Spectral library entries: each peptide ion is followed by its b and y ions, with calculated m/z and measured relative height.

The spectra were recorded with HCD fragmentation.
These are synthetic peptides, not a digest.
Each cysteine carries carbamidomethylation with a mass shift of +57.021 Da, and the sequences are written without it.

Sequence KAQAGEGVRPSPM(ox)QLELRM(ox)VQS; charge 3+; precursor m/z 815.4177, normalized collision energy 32
106.050	6% y1
200.139	94% b2
234.108	31% y2
328.198	75% b3
399.235	56% b4
449.249	25% b9^2
456.257	12% b5
541.291	12% b11^2
585.299	25% b6
636.313	6% y5
642.321	12% b7
663.335	12% b13^2
682.339	6% y11^2
727.364	12% b14^2
741.389	12% b8
749.397	37% y6
783.906	12% b15^2
848.428	19% b16^2
878.440	12% y7
930.477	25% y16^2
983.020	6% b18^2
991.524	100% y8
1023.509	44% y18^2
1123.057	25% y20^2
1158.575	31% y21^2

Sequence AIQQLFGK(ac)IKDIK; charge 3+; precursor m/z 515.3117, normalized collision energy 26
147.113	6% y1
185.128	23% b2
260.197	42% y2
313.187	8% b3
375.224	2% y3
422.269	10% y7^2
441.246	3% b4
495.803	23% y8^2
503.319	3% y4
552.345	23% y9^2
554.330	3% b5
616.374	39% y10^2
642.869	3% b11^2
680.403	100% y11^2
736.945	3% y12^2
843.530	6% y7
990.598	6% y8
1103.682	4% y9

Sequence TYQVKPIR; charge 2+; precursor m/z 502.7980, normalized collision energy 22
175.119	12% y1
265.118	31% b2
370.742	100% y6^2
385.256	51% y3
393.177	48% b3
452.274	32% y7^2
492.245	30% b4
513.351	62% y4
612.419	66% y5
620.340	4% b5
740.478	69% y6
830.477	7% b7

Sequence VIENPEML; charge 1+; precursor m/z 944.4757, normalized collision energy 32
132.102	4% y1
213.160	31% b2
263.142	33% y2
342.202	18% b3
392.185	5% y3
456.245	21% b4
489.238	100% y4
553.298	4% b5
603.281	5% y5
682.341	11% b6
813.381	4% b7

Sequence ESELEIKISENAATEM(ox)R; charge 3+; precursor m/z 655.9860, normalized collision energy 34
175.119	41% y1
217.082	57% b2
276.626	10% y4^2
322.154	32% y2
346.124	65% b3
451.197	26% y3
459.209	9% b4
471.761	10% b8^2
552.245	100% y4
588.251	11% b5
623.282	76% y5
633.311	34% y11^2
689.853	17% y12^2
694.319	33% y6
754.375	10% y13^2
808.362	28% y7
810.917	8% y14^2
875.438	11% y15^2
937.404	7% y8
942.514	8% b8
1024.436	43% y9
1137.521	25% y10

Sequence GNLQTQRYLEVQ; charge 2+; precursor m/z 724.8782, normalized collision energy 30
147.076	100% y1
172.072	20% b2
246.145	41% y2
285.156	12% b3
375.187	2% y3
514.262	3% b5
537.788	6% b9^2
602.309	10% b10^2
651.844	2% b11^2
798.422	9% b7
807.436	7% y6
935.495	9% y7
961.485	8% b8
1036.542	22% y8
1074.569	20% b9
1164.601	12% y9
1203.612	59% b10
1302.680	24% b11

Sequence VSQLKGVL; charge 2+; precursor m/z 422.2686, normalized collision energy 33
132.102	85% y1
187.108	44% b2
231.170	4% y2
288.192	2% y3
315.166	13% b3
329.218	3% y6^2
372.734	3% y7^2
416.287	99% y4
428.250	9% b4
529.371	66% y5
556.345	4% b5
613.367	100% b6
657.429	19% y6
712.435	13% b7
744.461	72% y7

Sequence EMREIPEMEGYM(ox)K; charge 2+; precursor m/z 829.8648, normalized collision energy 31
147.113	34% y1
261.090	10% b2
294.148	58% y2
417.191	13% b3
457.212	15% y3
508.731	8% b8^2
514.233	36% y4
546.234	22% b4
573.252	10% b9^2
601.763	24% b10^2
643.276	12% y5
659.318	100% b5
683.294	8% b11^2
699.823	4% y11^2
756.371	13% b6
765.344	36% y12^2
774.316	11% y6
885.413	53% b7
1000.411	49% y8
1016.454	43% b8
1113.495	7% y9
1145.497	63% b9
1202.518	81% b10
1365.581	67% b11
1512.617	14% b12

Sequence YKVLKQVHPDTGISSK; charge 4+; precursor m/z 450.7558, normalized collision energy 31
147.113	71% y1
161.092	2% y3^2
217.634	4% y4^2
234.145	35% y2
292.166	39% b2
316.710	6% b5^2
321.177	96% y3
332.871	3% b8^3
380.739	2% b6^2
391.234	24% b3
402.709	100% y8^2
403.564	23% b10^3
432.902	8% y12^3
434.261	14% y4
456.254	12% b12^3
470.596	4% y13^3
471.238	9% y9^2
491.282	27% y5
498.803	22% b8^2
503.619	20% y14^3
504.318	12% b4
520.772	4% y10^2
546.318	39% y15^3
547.329	9% b9^2
584.801	11% y11^2
592.330	39% y6
604.843	12% b10^2
648.849	23% y12^2
683.878	53% b12^2
707.357	28% y7
740.420	4% b13^2
754.925	4% y14^2
804.410	38% y8
859.540	3% b7
941.469	5% y9
996.599	9% b8

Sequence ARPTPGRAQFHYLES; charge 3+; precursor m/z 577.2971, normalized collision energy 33
106.050	3% y1
228.146	4% b2
235.092	2% y2
426.246	1% b4
468.262	4% b9^2
541.796	22% b10^2
610.326	100% b11^2
691.857	27% b12^2
748.399	8% b13^2
812.921	2% b14^2

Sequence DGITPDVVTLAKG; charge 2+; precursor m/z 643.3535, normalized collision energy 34
173.056	14% b2
204.134	28% y2
275.171	22% y3
286.140	76% b3
387.187	79% b4
388.255	17% y4
450.263	56% y9^2
489.303	41% y5
500.787	24% y10^2
588.372	25% y6
687.440	17% y7
802.467	16% y8
899.520	100% y9
1000.567	38% y10